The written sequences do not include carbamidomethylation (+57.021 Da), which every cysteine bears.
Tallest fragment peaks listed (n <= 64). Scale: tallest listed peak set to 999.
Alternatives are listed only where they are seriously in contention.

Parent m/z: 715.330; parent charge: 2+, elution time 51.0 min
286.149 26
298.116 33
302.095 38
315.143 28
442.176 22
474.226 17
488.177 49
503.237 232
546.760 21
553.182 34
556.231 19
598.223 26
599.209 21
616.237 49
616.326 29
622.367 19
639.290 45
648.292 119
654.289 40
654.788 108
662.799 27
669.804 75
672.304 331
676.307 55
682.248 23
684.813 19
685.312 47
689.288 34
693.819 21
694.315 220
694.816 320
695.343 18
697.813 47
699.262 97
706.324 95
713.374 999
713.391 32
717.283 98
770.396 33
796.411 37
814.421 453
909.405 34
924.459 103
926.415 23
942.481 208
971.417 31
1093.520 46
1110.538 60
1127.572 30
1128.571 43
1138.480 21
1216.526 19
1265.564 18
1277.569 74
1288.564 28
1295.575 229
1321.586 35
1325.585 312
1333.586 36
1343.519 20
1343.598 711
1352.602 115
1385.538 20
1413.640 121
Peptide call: DGEWQTPLPACR [firm]
PTMs: only the fixed ones | Chemical formula: C61H92N18O20S | Calculated monoisotopic mass: 1428.6456 Da | Neutral mass: 1428.645 Da | Residues the ladder does not order: D1-E3, P9-R12
Interpreted peaks:
302.095,b3
315.143,int(WQ)
488.177,b4
503.237,y4
598.223,b5-18
599.209,b5-17
616.237,b5
616.326,y5
689.288,a6
699.262,b6-18
706.324,parent-18^2+
713.374,y6
717.283,b6
796.411,y7-18
814.421,y7
909.405,b8-18
924.459,y8-18
942.481,y8
1110.538,y9-18
1128.571,y9

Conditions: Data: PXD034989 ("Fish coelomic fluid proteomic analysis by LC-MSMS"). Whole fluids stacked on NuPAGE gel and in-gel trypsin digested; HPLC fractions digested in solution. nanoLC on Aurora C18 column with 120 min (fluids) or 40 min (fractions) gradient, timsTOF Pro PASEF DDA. Proteins were subjected to digestion with trypsin. The experiment used timsTOF Pro as its mass spectrometer.